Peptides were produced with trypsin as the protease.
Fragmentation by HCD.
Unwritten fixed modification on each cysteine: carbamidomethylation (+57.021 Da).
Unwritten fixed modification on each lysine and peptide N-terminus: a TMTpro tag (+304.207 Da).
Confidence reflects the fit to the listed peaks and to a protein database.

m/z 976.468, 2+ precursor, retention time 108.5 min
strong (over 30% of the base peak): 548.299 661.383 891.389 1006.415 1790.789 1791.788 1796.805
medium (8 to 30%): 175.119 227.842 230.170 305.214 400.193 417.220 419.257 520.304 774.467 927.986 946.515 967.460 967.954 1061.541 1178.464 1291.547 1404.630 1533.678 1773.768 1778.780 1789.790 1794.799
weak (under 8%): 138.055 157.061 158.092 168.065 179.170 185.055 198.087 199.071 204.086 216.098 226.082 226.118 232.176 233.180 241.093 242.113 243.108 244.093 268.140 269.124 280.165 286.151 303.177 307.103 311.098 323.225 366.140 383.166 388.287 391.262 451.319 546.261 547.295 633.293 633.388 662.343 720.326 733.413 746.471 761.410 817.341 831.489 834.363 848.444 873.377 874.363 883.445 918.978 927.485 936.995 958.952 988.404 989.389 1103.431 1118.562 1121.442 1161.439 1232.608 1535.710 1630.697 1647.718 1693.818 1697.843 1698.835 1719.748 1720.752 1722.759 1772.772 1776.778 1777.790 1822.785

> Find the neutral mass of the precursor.
First m/z − 1.00728, then × 2: 1950.921 Da.

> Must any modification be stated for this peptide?
No, nothing to report.

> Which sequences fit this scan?
NELLGDDGNSSENQR, probability 99%

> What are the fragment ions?
158.092  y1-NH3
175.119  y1
216.098  int(EN-CO)
226.082  int(EN-H2O)
243.108  int(NQ)
244.093  int(EN)
286.151  y2-NH3
303.177  y2
305.214  cleaved tag
391.262  a1
400.193  y3-NH3
417.220  y3
419.257  b1
520.304  a2
546.261  y4
548.299  b2
633.293  y5
633.388  a3
661.383  b3
720.326  y6
746.471  a4
774.467  b4
817.341  y7-NH3
831.489  b5
834.363  y7
873.377  y8-H2O
874.363  y8-NH3
891.389  y8
946.515  b6
967.460  p-H2O(2+)
967.954  p-NH3(2+)
988.404  y9-H2O
989.389  y9-NH3
1006.415  y9
1061.541  b7
1103.431  y10-H2O
1118.562  b8
1121.442  y10
1161.439  y11-NH3
1178.464  y11
1232.608  b9
1291.547  y12
1404.630  y13
1533.678  y14
1535.710  b12